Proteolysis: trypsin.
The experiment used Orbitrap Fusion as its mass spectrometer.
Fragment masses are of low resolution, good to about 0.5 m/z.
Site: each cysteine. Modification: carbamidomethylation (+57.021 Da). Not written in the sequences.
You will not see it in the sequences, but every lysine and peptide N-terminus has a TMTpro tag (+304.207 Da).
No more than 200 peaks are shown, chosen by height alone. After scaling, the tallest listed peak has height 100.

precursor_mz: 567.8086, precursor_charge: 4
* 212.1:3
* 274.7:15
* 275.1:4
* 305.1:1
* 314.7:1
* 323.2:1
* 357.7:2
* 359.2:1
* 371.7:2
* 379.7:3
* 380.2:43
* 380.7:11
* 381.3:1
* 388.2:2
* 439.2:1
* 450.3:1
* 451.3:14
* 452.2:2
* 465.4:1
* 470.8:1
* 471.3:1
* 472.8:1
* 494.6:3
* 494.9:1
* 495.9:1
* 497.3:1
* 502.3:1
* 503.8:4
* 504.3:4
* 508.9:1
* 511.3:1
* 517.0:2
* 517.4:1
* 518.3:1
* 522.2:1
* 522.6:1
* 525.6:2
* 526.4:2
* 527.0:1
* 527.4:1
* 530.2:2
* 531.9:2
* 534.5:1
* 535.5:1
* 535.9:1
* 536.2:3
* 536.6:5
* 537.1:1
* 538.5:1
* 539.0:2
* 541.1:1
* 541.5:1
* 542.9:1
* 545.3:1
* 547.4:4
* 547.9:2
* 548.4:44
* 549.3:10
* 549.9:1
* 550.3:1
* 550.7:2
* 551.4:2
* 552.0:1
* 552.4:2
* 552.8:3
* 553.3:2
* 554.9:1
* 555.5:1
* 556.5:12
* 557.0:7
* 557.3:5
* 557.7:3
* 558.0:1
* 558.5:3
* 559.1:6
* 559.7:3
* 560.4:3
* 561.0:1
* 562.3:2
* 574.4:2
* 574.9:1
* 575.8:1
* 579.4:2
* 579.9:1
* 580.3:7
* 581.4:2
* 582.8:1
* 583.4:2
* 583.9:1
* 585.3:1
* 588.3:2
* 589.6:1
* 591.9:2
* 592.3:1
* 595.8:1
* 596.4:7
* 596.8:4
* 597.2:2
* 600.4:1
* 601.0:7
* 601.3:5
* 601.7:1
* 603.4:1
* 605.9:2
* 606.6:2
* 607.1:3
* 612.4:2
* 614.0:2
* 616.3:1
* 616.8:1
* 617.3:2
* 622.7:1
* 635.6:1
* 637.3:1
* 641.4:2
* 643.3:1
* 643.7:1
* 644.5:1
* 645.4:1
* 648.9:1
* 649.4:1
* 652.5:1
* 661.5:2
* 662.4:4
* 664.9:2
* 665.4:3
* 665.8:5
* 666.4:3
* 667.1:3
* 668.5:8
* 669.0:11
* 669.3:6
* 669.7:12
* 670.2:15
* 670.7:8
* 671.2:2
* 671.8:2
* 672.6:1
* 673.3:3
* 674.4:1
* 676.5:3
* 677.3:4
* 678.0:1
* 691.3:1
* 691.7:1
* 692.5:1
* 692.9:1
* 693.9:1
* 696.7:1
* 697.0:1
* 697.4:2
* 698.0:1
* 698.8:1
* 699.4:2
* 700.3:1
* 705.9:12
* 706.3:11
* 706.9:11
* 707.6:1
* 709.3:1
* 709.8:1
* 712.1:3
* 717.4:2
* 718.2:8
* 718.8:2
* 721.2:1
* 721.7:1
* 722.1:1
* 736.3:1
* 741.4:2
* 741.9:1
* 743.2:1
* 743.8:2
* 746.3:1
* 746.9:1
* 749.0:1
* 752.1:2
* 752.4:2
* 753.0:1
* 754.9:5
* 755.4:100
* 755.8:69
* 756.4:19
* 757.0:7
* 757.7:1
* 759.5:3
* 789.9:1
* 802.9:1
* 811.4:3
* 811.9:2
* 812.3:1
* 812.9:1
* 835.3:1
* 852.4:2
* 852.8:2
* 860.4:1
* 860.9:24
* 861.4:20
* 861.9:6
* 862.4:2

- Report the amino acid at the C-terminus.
  Lysine, i.e. K.

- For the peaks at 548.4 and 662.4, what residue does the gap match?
  The difference is 114.0, which corresponds to asparagine (N), residue mass 114.0.

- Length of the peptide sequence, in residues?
  Its length is 14 residues.

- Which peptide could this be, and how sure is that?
  1. WHQTADFGYVPNPK [98%]

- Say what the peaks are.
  {"451.3": "y1 +K", "548.4": "y2 +P", "274.7": "y2(2+)", "662.4": "y3 +N", "759.5": "y4 +P", "380.2": "y4(2+)", "705.9": "b9(2+)", "755.4": "b10(2+) +V", "860.9": "b12(2+) +PN", "452.2": "y1 M+1", "549.3": "y2 M+1"}

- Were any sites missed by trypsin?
  Count: 0.

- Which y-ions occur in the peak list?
  y1, y2, y3 and y4.

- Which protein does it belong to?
  Sialate O-acetylesterase (EGK_07044, G7NCV8), residues 393 to 406 (not unique: other genes encoding it, 1).

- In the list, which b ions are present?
  b9, b10 and b12.